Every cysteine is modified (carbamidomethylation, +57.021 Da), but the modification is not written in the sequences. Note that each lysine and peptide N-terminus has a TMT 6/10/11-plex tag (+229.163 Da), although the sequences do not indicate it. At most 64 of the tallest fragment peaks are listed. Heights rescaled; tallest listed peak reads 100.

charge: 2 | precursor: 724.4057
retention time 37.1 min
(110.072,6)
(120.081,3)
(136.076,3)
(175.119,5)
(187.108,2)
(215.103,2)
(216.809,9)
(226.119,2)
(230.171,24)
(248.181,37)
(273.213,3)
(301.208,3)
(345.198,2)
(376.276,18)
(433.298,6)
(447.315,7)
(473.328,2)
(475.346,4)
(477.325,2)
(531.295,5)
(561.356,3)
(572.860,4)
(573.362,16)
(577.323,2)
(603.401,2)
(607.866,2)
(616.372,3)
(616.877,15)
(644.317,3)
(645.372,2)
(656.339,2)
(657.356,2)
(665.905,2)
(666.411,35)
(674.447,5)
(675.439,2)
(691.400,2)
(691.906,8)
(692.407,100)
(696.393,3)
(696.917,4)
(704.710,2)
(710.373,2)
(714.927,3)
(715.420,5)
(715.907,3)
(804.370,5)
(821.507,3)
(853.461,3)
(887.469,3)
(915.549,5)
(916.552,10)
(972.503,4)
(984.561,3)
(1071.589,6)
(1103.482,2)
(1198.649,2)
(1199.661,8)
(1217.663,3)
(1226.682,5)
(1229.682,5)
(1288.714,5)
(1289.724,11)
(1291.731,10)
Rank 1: M(ox)SYFLQGK, 90%
Molecular formula: C61[13C]8H108N12[15N]2O17S
Theoretical neutral mass: 1446.7947 Da
Mass error: +1.5 ppm
Matched intensity: 38%
From protein: Coatomer subunit beta' (Copb2, O35142)
Location: 730-737
Residues whose order the peaks leave open: none
Peak identities:
* 120.08 = Imm-F
* 136.08 = Imm-Y
* 230.17 = cleaved tag
* 376.28 = y1
* 433.30 = y2
* 561.36 = y3
* 674.45 = y4
* 692.41 = p-CH4SO++
* 710.37 = b4-CH4SO
* 821.51 = y5
* 887.47 = b5
* 984.56 = y6
* 1071.59 = y7

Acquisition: The sample analysed here came from Rattus norvegicus. Experimental condition: material: adenohypophysis; multiplexed conditions: negative control and GnRH (gonadorelin) treated. Enzyme: trypsin. Precursors were fragmented using HCD; instrument: Q Exactive HF.